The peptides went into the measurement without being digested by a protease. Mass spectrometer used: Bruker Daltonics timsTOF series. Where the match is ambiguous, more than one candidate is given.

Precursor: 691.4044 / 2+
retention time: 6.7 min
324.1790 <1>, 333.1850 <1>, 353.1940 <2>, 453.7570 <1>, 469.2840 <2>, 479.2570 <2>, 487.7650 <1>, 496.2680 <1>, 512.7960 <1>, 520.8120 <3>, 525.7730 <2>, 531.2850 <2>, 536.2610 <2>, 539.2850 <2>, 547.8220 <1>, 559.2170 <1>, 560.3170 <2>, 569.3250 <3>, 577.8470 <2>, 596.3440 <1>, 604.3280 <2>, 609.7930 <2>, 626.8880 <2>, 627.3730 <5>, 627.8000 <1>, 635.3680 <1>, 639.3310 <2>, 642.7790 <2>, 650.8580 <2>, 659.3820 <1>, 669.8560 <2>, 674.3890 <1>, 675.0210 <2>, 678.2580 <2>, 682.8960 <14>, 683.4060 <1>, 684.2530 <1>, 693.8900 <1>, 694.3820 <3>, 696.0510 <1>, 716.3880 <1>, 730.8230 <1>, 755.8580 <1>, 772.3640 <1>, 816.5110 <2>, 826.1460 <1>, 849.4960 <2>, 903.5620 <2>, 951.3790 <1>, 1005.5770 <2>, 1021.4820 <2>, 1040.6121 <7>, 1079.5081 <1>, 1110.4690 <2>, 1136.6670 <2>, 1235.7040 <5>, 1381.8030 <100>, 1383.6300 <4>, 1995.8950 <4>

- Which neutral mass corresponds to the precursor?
  Neutral mass = 2 × (m/z − 1.00728) = 1380.794 Da.

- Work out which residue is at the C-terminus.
  That is lysine (K).

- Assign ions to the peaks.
  internal HSK (353.1940), b8-NH3 2+ (453.7570), b4 (479.2570), y9 2+ (520.8120), b10-NH3 2+ (560.3170), y11 2+ (626.8880), p-NH3 2+ (682.8960), p-NH3 2+ isotope (683.4060), b6 (694.3820), y7 (816.5110), y8 (903.5620), b9-NH3 (1005.5770), y9 (1040.6121), b11 (1235.7040), p (1381.8030)

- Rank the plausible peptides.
  EVIHSKTKVNVK, probability 99%

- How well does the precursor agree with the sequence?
  theoretical_mz=691.4117; error=-10.6 ppm.

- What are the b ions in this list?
  b4, b6 and b11.